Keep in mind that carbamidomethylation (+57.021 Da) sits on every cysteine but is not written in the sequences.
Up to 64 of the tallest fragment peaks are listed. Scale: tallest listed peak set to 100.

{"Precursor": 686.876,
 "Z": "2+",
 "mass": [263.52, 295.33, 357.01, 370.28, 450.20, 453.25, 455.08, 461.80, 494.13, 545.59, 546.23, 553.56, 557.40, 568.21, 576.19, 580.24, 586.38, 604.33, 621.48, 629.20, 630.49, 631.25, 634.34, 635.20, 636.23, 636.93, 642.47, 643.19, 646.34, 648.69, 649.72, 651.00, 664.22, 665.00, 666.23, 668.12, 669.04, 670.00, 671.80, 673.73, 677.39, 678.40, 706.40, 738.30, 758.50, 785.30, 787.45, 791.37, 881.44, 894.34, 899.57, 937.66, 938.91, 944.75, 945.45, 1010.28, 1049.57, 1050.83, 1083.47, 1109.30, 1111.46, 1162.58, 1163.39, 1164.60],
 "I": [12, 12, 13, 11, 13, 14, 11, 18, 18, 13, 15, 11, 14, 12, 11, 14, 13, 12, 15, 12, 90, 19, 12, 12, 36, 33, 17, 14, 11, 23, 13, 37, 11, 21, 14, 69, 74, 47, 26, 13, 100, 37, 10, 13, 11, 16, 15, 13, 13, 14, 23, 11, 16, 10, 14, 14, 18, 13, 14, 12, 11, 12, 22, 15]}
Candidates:
- IPIEEVFEQLR [almost certain, 98%]
Modifications: none
Chemical formula: C63H101N15O19
Calculated monoisotopic mass: 1371.7398 Da
Explained intensity: 19%
Precursor neutral mass: 1371.737 Da
Order taken from the database: V6-R11
Annotation: b4 453.25 | y10^2+ 630.49 | precursor-H2O^2+ 677.39 | y6 791.37 | y8 1049.57 | y9 1162.58

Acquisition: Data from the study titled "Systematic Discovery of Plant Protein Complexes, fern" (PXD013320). Origin (species): Ceratopteris richardii. Sample details: run type: fraction series; material: frond extract; extract: native extract, size exclusion chromatography. The proteins had been digested by trypsin. Which instrument? Orbitrap Fusion. Fragment tolerance: 0.5 m/z.